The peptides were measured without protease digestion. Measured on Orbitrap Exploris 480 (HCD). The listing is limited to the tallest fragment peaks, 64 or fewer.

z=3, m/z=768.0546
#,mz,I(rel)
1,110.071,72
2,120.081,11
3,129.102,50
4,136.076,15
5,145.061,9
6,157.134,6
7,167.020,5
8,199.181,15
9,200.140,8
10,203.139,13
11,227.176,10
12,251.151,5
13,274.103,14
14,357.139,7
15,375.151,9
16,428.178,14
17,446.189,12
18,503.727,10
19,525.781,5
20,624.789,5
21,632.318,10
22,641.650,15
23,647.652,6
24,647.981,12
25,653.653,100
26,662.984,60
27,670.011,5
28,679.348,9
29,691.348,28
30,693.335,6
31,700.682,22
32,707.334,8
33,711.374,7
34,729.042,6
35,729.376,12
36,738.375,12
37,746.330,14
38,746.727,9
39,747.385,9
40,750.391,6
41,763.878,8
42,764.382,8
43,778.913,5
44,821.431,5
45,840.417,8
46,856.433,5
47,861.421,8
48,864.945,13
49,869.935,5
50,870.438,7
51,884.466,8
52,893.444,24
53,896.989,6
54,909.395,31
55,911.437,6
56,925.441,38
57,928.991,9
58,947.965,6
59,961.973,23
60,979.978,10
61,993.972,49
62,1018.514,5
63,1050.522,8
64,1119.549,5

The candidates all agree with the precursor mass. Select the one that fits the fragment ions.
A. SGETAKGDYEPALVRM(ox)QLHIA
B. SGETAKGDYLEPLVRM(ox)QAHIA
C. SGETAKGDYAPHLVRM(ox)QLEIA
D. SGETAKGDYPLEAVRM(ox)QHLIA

Option D.

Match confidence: almost certain, 99%
Assigned peaks: Imm-H (110.071), Imm-Y (136.076), b2 (145.061), y2 (203.139), b3 (274.103), b4-18 (357.139), b4 (375.151), b5-18 (428.178), b5 (446.189), b10^2+ (503.727), b12^2+ (624.789), b8 (746.330), prec-64^3+ (746.727), y13^2+ (778.913), y15-17^2+ (856.433), b16^2+ (861.421), y15^2+ (864.945), y16-64^2+ (896.989), b9 (909.395), b17^2+ (925.441), y16^2+ (928.991), b18^2+ (993.972), b19^2+ (1050.522)